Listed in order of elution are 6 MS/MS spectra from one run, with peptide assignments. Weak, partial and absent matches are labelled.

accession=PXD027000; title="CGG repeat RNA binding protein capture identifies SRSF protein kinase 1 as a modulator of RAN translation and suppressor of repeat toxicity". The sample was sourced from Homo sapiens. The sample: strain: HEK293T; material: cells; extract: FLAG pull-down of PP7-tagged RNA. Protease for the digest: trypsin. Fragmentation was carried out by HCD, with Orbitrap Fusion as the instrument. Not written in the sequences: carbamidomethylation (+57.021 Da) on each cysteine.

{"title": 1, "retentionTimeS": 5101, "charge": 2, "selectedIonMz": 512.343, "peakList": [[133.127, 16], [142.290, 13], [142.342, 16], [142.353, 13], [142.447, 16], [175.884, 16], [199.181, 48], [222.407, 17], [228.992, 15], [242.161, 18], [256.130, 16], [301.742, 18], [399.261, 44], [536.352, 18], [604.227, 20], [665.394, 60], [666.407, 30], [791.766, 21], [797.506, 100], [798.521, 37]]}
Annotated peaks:
ion	m/z
y4	536.352
y5 +E	665.394
y6 +K[Label:2H(4)]	797.506
y6++	399.261
a2	199.181
Possible sequences:
#1 LIK[Label:2H(4)]EELIR[Label:13C(6)] (likely, 65%)

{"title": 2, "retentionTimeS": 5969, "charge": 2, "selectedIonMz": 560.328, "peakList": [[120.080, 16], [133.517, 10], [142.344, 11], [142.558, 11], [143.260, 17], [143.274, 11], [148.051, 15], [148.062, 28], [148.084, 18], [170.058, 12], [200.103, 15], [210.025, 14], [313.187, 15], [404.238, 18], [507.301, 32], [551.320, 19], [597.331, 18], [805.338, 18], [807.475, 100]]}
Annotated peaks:
ion	m/z
y5	597.331
y7 +PI	807.475
y7++	404.238
b2 +QA	200.103
b3 +I	313.187
p-H2O++	551.320
Possible sequences:
#1 QAIPIGLQNR[Label:13C(6)15N(4)] (toss-up, 60%)

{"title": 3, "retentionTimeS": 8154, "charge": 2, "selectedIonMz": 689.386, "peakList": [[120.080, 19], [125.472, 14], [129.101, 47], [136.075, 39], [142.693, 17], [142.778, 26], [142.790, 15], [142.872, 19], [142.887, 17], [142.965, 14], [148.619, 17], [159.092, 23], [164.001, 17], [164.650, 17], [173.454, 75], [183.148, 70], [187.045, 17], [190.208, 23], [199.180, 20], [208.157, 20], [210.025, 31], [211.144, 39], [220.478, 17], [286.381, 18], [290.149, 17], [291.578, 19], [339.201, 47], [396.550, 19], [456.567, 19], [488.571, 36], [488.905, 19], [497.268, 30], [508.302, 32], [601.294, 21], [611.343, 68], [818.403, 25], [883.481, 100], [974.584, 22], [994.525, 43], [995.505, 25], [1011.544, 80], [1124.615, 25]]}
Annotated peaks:
ion	m/z
y2 +GK[Label:2H(4)]	208.157
y5 +NSV	508.302
y8 +FDI	883.481
y9 +Q	1011.544
y10 +L	1124.615
y11++ +P	611.343
y9-NH3	994.525
y9-H2O++	497.268
a2	129.101
int. PLQ	339.201
int. PLQFD	601.294
imm. F	120.080
Possible sequences:
#1 GVPLQFDINSVGK[Label:2H(4)] (near certain, 99%)

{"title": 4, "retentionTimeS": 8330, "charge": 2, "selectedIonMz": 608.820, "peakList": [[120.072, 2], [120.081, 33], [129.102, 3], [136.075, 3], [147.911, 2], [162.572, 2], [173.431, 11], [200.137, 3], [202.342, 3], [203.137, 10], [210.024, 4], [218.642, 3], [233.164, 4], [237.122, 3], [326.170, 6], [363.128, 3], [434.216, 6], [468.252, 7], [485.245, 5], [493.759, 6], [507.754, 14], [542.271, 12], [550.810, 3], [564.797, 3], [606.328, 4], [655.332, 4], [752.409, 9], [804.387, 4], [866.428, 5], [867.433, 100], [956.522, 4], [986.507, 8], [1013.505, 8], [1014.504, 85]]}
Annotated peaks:
ion	m/z
y2 +IA	203.137
b5	542.271
b7 +PL	752.409
b8 +D	867.433
b8++	434.216
b9 +F	1014.504
b9++	507.754
a9	986.507
int. PLD	326.170
imm. F	120.081
Possible sequences:
#1 GGFNR[Label:13C(6)15N(4)]PLDFIA (likely, 70%)

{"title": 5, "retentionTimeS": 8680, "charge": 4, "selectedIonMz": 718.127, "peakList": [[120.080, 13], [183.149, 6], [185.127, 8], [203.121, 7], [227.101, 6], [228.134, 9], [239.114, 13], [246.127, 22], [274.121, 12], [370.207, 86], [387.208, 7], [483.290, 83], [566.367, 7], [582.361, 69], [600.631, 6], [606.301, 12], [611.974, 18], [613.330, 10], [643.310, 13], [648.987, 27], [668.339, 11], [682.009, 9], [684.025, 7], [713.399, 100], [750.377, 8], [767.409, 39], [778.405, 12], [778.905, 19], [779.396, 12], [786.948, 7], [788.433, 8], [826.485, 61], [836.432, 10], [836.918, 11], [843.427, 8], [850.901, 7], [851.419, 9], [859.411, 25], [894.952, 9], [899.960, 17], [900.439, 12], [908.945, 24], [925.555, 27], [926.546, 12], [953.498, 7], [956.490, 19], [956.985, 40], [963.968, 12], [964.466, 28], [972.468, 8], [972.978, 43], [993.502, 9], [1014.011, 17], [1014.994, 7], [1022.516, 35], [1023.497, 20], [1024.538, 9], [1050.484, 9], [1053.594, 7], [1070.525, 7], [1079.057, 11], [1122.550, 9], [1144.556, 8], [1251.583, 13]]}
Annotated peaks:
ion	m/z
y1 +R[Label:13C(6)15N(4)]	185.127
y4 +GAG	370.207
y5 +L	483.290
y6 +V	582.361
y7 +M	713.399
y8 +L	826.485
y9 +V	925.555
y10 +Q	1053.594
b2 +CL	274.121
b3 +L	387.208
b5 +DR[Label:13C(6)15N(4)]	668.339
b6 +V	767.409
b8 +PE	993.502
b9 +E	1122.550
b10 +E	1251.583
b14++	859.411
b15++ +V	908.945
b15+++	606.301
b16++ +Q	972.978
b16+++	648.987
b17++ +V	1022.516
b17+++	682.009
b18++ +L	1079.057
b19++ +M	1144.556
b6-NH3	750.377
b14-NH3++	850.901
b15-NH3++	900.439
b16-H2O++	963.968
b16-NH3++	964.466
b17-NH3++	1014.011
b18-NH3++	1070.525
a2	246.127
int. PE	227.101
int. VQ	228.134
Possible sequences:
#1 CLLDR[Label:13C(6)15N(4)]VPEEEK[Label:13C(6)15N(2)]DTNVQVLMVLGAGR[Label:13C(6)15N(4)] (near certain, 99%)

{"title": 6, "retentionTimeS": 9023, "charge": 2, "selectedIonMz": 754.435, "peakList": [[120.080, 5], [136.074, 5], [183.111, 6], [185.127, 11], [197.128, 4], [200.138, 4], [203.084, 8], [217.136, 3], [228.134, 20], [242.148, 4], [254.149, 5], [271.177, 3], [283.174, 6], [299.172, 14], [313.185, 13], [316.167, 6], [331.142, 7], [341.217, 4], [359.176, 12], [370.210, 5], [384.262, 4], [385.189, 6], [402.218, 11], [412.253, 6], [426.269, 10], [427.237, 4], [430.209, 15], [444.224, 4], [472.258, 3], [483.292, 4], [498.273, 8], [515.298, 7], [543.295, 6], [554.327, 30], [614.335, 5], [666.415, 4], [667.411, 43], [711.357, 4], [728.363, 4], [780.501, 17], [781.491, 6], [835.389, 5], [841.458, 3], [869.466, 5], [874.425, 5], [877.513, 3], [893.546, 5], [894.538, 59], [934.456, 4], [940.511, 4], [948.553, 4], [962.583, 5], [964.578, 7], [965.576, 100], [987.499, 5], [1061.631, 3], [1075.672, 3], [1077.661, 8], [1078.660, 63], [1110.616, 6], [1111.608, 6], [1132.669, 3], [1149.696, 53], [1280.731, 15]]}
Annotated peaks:
ion	m/z
y1 +R[Label:13C(6)15N(4)]	185.127
y2 +Q	313.185
y3 +I	426.269
y4 +Q	554.327
y5 +L	667.411
y6 +L	780.501
y7 +N	894.538
y8 +A	965.576
y8++	483.292
y9 +L	1078.660
y10 +A	1149.696
y11 +M	1280.731
b3 +AGV	228.134
b4 +M	359.176
b5 +A	430.209
b6 +L	543.295
b7 +A	614.335
b9 +NL	841.458
y7-NH3	877.513
y8-NH3	948.553
y9-NH3	1061.631
y10-NH3	1132.669
a3	200.138
a5	402.218
a6	515.298
int. MA	203.084
int. LQ	242.148
int. LAN	299.172
int. MAL	316.167
int. NLL	341.217
int. QIQ	370.210
int. LANL	412.253
Possible sequences:
#1 AGVMALANLLQIQR[Label:13C(6)15N(4)] (near certain, 99%)